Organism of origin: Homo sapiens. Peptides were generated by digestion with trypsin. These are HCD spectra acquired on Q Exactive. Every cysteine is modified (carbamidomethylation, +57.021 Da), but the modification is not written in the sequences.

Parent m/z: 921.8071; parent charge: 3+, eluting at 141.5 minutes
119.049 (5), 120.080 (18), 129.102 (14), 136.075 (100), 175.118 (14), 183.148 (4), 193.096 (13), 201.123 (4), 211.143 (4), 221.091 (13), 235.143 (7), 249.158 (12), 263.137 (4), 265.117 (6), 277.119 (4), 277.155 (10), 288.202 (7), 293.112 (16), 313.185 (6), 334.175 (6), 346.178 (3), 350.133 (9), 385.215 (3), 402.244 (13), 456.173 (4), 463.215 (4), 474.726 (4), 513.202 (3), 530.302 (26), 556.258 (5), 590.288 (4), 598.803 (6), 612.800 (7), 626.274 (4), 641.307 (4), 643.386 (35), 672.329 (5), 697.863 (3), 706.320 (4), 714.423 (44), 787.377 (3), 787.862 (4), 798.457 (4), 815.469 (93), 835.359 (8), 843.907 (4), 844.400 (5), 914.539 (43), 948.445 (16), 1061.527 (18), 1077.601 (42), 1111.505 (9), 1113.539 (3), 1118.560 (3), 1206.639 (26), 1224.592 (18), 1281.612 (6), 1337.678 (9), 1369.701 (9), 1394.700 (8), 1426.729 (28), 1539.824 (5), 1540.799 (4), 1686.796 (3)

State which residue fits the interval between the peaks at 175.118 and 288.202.
The spacing of 113.084 matches leucine or isoleucine (L/I), whose residue mass is 113.084.

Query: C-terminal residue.
That is arginine (R).

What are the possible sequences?
IPSKMDFELYLGYEYVTALQNLR (prob. 0.99)

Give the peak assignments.
imm F at 120.080; imm Y at 136.075; y1 at 175.118; a2 at 183.148; internal GY-CO at 193.096; internal VT at 201.123; b2 at 211.143; internal GY at 221.091; internal YV-CO at 235.143; internal LY-CO at 249.158; internal YV at 263.137; internal YE-CO at 265.117; internal FE at 277.119; internal LY at 277.155; y2 at 288.202; internal YE at 293.112; internal PSK at 313.185; internal YLG at 334.175; internal GYE at 350.133; y3-NH3 at 385.215; y3 at 402.244; internal YEY at 456.173; internal LGYE at 463.215; b8²⁺ at 474.726; y4 at 530.302; b10²⁺ at 612.800; y5 at 643.386; internal PSKMDF at 706.320; y6 at 714.423; y7 at 815.469; b14²⁺ at 843.907; y8 at 914.539; b8 at 948.445; b9 at 1061.527; y9 at 1077.601; y10 at 1206.639; b10 at 1224.592; b11 at 1337.678; y11 at 1369.701; b12 at 1394.700; y12 at 1426.729; b14 at 1686.796

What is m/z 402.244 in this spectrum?
Ion y3 is the peak at m/z 402.244: the last 3 residues (NLR), charge 1+.

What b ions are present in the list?
b2, b8, b9, b10, b11, b12 and b14.

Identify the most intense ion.
The signal at m/z 136.075 corresponds to imm Y, namely the immonium ion of tyrosine.